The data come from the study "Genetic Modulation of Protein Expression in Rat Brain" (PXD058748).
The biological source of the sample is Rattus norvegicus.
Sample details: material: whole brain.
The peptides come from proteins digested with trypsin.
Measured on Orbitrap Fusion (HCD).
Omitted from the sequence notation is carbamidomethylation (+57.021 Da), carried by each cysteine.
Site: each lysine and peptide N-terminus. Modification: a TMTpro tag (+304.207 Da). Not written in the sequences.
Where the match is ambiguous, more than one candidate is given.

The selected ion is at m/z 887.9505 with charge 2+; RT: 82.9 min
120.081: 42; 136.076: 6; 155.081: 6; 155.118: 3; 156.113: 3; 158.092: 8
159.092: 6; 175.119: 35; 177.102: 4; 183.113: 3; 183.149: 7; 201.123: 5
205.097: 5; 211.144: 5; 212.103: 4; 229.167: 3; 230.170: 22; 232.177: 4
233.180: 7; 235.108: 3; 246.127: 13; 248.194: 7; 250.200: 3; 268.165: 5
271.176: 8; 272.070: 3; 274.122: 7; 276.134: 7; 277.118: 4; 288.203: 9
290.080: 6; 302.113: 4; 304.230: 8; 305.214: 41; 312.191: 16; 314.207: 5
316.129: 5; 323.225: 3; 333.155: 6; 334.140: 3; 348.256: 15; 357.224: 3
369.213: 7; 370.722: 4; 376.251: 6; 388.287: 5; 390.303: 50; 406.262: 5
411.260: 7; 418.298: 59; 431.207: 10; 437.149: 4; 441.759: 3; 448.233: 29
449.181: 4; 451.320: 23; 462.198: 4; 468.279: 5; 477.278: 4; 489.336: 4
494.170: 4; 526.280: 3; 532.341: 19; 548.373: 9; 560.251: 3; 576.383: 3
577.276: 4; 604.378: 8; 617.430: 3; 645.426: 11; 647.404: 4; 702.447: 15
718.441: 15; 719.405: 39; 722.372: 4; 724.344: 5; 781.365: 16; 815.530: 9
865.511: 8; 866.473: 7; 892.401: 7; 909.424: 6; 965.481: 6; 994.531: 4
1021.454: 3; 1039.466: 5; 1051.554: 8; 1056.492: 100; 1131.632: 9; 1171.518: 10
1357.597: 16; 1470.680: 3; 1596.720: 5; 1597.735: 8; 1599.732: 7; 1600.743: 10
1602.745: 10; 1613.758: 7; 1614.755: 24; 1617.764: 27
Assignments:
* 175.119 = y1
* 288.203 = y2
* 448.233 = y3
* 577.276 = y4
* 724.344 = y5
* 781.365 = y6
* 909.424 = y7
* 1056.492 = y8
* 1171.518 = y9
* 1357.597 = y10
* 418.298 = b1
* 604.378 = b2
* 719.405 = b3
* 866.473 = b4
* 994.531 = b5
* 1051.554 = b6
* 158.092 = y1-NH3
* 271.176 = y2-NH3
* 431.207 = y3-NH3
* 560.251 = y4-NH3
* 892.401 = y7-NH3
* 1039.466 = y8-NH3
* 1470.680 = b9-NH3
* 390.303 = a1
* 576.383 = a2
* 177.102 = GF-CO internal
* 205.097 = GF internal
* 246.127 = CI-CO internal
* 272.070 = EC-H2O internal
* 274.122 = CI internal
* 276.134 = FQ internal
* 277.118 = FE internal
* 290.080 = EC internal
* 302.113 = WD internal
* 316.129 = GFE-H2O internal
* 333.155 = FQG internal
* 334.140 = GFE internal
* 437.149 = FEC internal
* 449.181 = WDF internal
* 462.198 = QGFE internal
* 494.170 = GFEC internal
* 120.081 = F immonium
* 159.092 = W immonium
* 305.214 = intact tag
Candidate: LWDFQGFECIR
Reliability: near certain
Alternatives: -
Modified residues: only the fixed ones
Elemental formula: C76[13C]7H120N18[15N]2O21S
Monoisotopic mass: 1773.8833 Da
Mass error: +1.8 ppm
Matched intensity: 59%
Bond coverage: 10 of 10
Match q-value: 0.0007
Protein: Platelet-activating factor acetylhydrolase IB subunit alpha (Pafah1b1, P63004)
Position in protein: 176-186
Stretches of unproven order: none